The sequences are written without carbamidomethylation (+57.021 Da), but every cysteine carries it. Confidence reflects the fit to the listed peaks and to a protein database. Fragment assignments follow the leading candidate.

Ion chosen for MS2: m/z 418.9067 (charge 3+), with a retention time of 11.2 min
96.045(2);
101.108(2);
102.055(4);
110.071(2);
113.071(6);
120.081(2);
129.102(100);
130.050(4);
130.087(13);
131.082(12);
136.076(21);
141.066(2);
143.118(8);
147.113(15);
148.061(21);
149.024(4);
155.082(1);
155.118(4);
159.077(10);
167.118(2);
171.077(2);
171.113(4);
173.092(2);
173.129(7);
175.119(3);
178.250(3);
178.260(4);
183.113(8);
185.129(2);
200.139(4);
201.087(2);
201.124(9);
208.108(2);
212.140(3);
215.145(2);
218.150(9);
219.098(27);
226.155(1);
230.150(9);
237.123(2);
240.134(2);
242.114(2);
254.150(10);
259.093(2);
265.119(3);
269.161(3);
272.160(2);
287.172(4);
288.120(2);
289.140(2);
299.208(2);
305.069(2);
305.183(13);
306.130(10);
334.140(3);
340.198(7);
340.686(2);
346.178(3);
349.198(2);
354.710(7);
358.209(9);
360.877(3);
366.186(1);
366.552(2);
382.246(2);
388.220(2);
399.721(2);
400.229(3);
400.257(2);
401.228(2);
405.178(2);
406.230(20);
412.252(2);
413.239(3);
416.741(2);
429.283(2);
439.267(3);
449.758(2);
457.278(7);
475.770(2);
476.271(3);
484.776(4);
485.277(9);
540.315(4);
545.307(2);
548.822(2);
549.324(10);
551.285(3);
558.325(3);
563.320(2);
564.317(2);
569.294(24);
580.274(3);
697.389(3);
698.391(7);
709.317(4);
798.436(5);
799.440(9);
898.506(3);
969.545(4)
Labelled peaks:
mz,ion
101.108,K immonium
129.102,y1-H2O
130.087,y1-NH3
131.082,a2
136.076,Y immonium
141.066,b2-H2O
147.113,y1
159.077,b2
200.139,y2-H2O
201.124,y2-NH3
218.150,y2
254.150,internal AVT-H2O
269.161,b3-H2O
272.160,internal AVT
287.172,b3
299.208,internal KAV
305.183,y3
340.198,b4-H2O
340.686,y6-NH3^2+
349.198,y6^2+
358.209,b4
388.220,y4-H2O
399.721,y7^2+
400.257,internal TKAV
406.230,y4
429.283,a5
439.267,b5-H2O
457.278,b5
475.770,b9^2+
484.776,y9^2+
540.315,b6-H2O
548.822,y10^2+
551.285,y5-H2O
558.325,b6
569.294,y5
697.389,y6
798.436,y7
Putative peptide: GTKAVTKYTSAK (99%)
Mods: none
Elemental formula: C55H95N15O18
Monoisotopic mass: 1253.6980 Da
Error: +0.3 ppm
Share of listed intensity explained: 56%
Bond coverage: 10 of 11
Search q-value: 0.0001
Observed mass: 1253.698 Da

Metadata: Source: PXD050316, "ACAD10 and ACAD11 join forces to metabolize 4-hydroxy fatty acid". The material is from Homo sapiens. The proteins underwent Glu-C digestion. Spectra were recorded on Orbitrap Fusion Lumos using HCD fragmentation.